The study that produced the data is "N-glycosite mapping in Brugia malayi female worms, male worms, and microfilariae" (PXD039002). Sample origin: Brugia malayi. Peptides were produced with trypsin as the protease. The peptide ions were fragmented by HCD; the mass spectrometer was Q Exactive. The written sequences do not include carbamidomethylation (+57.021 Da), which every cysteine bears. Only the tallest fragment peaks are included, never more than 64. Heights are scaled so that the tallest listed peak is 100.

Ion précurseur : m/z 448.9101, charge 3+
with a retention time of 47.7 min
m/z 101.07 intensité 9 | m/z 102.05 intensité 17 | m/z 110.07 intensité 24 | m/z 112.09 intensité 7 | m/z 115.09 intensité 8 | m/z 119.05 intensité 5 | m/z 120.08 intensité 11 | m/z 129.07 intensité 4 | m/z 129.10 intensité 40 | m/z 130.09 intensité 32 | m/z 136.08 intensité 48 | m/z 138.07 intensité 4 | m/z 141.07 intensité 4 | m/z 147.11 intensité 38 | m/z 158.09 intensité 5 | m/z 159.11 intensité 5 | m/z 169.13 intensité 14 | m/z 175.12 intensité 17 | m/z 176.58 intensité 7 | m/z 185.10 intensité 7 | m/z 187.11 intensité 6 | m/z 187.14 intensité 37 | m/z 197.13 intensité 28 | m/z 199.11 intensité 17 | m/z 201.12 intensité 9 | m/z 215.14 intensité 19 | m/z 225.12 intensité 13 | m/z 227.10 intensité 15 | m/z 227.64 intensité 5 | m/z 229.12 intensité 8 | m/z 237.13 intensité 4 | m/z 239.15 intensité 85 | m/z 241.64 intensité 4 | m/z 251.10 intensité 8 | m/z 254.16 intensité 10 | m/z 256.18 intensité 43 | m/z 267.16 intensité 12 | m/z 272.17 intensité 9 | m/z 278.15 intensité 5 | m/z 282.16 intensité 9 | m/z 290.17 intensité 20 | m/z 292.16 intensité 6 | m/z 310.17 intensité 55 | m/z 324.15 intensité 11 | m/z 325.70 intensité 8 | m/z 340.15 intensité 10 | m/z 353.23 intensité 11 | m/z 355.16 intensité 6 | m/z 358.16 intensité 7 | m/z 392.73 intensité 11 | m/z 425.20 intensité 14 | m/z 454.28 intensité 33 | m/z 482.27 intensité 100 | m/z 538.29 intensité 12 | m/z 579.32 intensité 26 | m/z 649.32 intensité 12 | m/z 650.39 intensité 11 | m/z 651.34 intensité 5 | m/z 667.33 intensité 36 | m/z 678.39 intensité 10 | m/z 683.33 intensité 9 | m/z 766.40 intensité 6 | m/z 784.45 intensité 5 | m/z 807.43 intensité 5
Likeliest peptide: VRPEPVELDYK [0.99]
Mods: none
Theoretical neutral mass: 1343.7085 Da
Precursor error: -0.0 ppm
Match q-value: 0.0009
Taxon: Brugia malayi
Measured neutral mass: 1343.708 Da
Order not shown by the fragments: V1-R2
Labelled peaks: imm. E at 102.05, imm. R-NH3 at 112.09, b2-NH3^2 at 120.08, y1-H2O at 129.10, y1-NH3 at 130.09, imm. Y at 136.08, y1 at 147.11, int. PV-CO at 169.13, int. PV at 197.13, int. PE-CO at 199.11, int. VE-CO at 201.12, int. PE at 227.10, int. VE at 229.12, b2-NH3 at 239.15, b4^2 at 241.64, int. RP at 254.16, b2 at 256.18, b5^2 at 290.17, y2-H2O at 292.16, y2 at 310.17, int. PEP at 324.15, int. ELD-H2O at 340.15, b3 at 353.23, int. ELD at 358.16, y3 at 425.20, a4 at 454.28, b4 at 482.27, y4 at 538.29, b5 at 579.32, y5-H2O at 649.32, a6 at 650.39, y5 at 667.33, b6 at 678.39, y6 at 766.40, b7 at 807.43